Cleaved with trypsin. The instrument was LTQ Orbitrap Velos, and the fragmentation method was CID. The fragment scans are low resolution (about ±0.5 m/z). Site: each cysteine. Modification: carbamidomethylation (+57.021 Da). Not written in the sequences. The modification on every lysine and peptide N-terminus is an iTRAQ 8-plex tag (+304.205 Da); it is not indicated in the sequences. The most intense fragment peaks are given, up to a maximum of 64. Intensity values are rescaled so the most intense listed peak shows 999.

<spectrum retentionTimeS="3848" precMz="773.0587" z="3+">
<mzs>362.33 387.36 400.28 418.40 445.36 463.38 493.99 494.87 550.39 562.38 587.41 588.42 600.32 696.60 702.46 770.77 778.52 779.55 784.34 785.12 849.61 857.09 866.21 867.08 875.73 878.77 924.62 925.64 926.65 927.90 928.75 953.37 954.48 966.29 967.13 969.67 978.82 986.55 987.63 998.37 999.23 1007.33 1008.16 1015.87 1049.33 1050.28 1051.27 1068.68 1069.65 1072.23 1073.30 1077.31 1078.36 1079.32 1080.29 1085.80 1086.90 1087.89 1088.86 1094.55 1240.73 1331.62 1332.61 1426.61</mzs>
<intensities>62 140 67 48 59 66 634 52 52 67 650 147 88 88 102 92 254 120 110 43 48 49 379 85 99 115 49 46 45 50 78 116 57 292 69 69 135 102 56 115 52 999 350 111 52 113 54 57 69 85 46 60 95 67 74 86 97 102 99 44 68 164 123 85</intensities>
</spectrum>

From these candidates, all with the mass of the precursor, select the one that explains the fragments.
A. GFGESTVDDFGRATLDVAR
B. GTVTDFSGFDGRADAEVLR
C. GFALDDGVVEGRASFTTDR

Choose B, GTVTDFSGFDGRADAEVLR. Tally of matched b and y ions: 4 for A, 21 for B and 5 for C.

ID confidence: near certain
What each peak is: {"587.41": "y5", "493.99": "y9^2", "866.21": "b14^2", "966.29": "b16^2", "778.52": "b5", "1331.62": "b10", "588.42": "y5+i", "387.36": "y3", "978.82": "y18^2", "1332.61": "b10+i", "779.55": "b5+i", "878.77": "y16^2", "1015.87": "b17^2", "702.46": "y6", "986.55": "y9", "770.77": "y14^2", "1072.23": "b18^2", "1069.65": "b8", "562.38": "b3", "463.38": "b2", "362.33": "b1", "445.36": "b2-H2O", "987.63": "y9+i", "857.09": "b14-H2O^2"}